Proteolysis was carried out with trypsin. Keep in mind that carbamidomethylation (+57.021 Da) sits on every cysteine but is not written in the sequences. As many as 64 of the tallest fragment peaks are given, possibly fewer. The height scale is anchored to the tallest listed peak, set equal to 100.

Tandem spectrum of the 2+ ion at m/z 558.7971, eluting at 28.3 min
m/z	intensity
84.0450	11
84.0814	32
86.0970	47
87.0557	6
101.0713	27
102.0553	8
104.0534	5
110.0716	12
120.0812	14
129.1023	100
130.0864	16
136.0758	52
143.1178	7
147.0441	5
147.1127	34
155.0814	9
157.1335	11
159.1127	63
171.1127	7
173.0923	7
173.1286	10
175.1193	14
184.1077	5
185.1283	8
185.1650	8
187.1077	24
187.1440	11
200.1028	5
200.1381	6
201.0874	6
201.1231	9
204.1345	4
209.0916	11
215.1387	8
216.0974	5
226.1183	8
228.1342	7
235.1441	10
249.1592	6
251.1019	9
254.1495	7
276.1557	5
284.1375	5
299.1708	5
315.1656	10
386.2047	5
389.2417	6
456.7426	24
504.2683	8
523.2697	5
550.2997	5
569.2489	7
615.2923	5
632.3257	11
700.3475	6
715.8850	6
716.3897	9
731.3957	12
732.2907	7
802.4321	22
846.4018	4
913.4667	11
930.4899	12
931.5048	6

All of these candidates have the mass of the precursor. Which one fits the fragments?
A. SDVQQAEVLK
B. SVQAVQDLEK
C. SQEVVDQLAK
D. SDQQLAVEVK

Candidate B.

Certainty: near certain, 99%
Annotated peaks:
m/z 147.1127: y1
m/z 276.1557: y2
m/z 389.2417: y3
m/z 504.2683: y4
m/z 632.3257: y5
m/z 731.3957: y6
m/z 802.4321: y7
m/z 930.4899: y8
m/z 187.1077: b2
m/z 315.1656: b3
m/z 386.2047: b4
m/z 129.1023: y1-H2O
m/z 130.0864: y1-NH3
m/z 615.2923: y5-NH3
m/z 913.4667: y8-NH3
m/z 456.7426: y8-H2O++
m/z 159.1127: a2
m/z 299.1708: internal VQA
m/z 84.0450: imm. E-H2O
m/z 84.0814: imm. K-NH3
m/z 86.0970: imm. L/I
m/z 101.0713: imm. Q
m/z 102.0553: imm. E